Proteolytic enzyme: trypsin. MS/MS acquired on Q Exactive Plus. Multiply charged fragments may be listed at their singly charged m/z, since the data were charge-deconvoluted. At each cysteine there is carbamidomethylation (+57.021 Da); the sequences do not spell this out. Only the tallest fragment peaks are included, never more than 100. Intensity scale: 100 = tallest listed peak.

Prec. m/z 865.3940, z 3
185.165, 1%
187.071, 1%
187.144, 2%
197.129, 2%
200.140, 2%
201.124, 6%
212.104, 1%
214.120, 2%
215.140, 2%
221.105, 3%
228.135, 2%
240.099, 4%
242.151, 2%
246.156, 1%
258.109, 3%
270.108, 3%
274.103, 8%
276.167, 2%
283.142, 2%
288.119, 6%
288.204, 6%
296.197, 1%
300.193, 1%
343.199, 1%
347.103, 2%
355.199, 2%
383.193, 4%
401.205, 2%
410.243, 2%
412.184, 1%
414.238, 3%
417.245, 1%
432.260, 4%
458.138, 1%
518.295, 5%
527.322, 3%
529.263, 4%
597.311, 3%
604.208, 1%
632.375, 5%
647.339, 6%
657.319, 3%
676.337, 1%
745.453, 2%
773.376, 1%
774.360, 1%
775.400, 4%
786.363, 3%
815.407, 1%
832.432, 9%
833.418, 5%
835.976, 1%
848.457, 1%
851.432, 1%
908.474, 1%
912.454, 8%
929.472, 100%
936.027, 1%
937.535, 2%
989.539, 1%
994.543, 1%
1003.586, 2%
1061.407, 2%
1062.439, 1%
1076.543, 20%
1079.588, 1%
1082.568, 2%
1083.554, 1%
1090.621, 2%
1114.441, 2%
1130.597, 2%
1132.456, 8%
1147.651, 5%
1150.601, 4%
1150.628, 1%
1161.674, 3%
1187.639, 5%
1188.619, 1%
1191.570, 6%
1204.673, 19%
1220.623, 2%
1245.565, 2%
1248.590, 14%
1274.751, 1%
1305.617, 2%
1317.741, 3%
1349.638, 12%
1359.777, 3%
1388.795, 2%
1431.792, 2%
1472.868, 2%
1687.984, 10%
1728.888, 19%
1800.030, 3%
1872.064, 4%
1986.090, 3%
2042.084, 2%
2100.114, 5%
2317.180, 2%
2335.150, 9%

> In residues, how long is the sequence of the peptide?
Its length is 23 residues.

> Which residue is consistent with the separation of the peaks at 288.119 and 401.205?
Subtraction gives 113.086, which matches the residue mass of leucine or isoleucine (L/I) (113.084).

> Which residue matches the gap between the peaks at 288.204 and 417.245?
gap=129.041; residue=glutamate (E); residue mass=129.043

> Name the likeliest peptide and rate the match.
ADTLQQECDALTGDFPGQETELR (firm)

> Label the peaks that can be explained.
187.071 = b2, 187.144 = internal TL-CO, 197.129 = internal TL-H2O, 215.140 = internal TL, 240.099 = internal QE-H2O, 242.151 = internal LQ, 258.109 = internal QE, 270.108 = b3-H2O, 274.103 = internal TGD, 283.142 = internal PGQ, 288.119 = b3, 288.204 = y2, 343.199 = internal TLQ, 347.103 = internal CDA, 383.193 = b4-H2O, 401.205 = b4, 412.184 = internal PGQE, 417.245 = y3, 518.295 = y4, 529.263 = b5, 647.339 = y5, 657.319 = b6, 775.400 = y6, 786.363 = b7, 832.432 = y7, 912.454 = y8-NH3, 929.472 = y8, 1061.407 = b9, 1076.543 = y9, 1114.441 = b10-H2O, 1132.456 = b10, 1191.570 = y10, 1245.565 = b11, 1248.590 = y11, 1349.638 = y12

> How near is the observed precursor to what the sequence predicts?
Error 0.0 ppm vs. calculated m/z 865.3940.